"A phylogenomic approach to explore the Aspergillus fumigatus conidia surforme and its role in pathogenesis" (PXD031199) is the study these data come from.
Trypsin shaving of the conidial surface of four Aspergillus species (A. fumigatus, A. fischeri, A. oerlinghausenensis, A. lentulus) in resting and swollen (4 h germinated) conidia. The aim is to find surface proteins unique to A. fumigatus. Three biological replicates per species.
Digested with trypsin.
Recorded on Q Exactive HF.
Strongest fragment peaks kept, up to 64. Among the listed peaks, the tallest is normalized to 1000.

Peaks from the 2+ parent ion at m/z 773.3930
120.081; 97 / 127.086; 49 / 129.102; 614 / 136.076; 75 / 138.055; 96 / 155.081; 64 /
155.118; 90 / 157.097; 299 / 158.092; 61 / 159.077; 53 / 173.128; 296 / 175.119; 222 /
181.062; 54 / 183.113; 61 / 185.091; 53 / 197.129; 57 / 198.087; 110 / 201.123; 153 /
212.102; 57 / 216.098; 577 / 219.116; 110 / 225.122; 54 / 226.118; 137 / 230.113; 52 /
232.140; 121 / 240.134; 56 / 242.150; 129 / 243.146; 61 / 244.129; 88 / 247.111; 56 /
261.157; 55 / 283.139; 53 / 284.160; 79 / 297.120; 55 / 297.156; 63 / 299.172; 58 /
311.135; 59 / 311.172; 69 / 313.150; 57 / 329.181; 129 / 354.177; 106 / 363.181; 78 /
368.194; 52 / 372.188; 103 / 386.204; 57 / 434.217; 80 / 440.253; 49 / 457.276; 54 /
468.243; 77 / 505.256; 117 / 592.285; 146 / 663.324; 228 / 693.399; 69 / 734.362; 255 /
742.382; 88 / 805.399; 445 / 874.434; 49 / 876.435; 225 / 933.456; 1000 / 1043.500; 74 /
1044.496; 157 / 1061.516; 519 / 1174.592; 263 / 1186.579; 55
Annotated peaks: y1 +R 175.119, y2 +G 232.140, y3 +M 363.181, y4 +A 434.217, y5 +A 505.256, y6 +S 592.285, y7 +A 663.324, y8 +A 734.362, y9 +A 805.399, y10 +A 876.435, y11 +G 933.456, y12 +Q 1061.516, y13 +L 1174.592, b2 +GV 157.097, b3 +S 244.129, b4 +Q 372.188, y1-NH3 158.092, y12-H2O 1043.500, y12-NH3 1044.496, b3-H2O 226.118, b4-H2O 354.177, b5-NH3 468.243, a2 129.102, int(AS) 159.077, int(SQ-H2O) 198.087, int(AAS-H2O) 212.102, int(SQ) 216.098, int(AAS) 230.113, int(QL) 242.150, int(LQG) 299.172, int(SQL-H2O) 311.172, int(SQL) 329.181
Call: GVSQLQGAAAASAAMGR
Estimated probability: 99%
Mods: none; Mass error: -1.0 ppm; Matched intensity: 74%; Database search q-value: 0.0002; Stretches of unproven order: G1-V2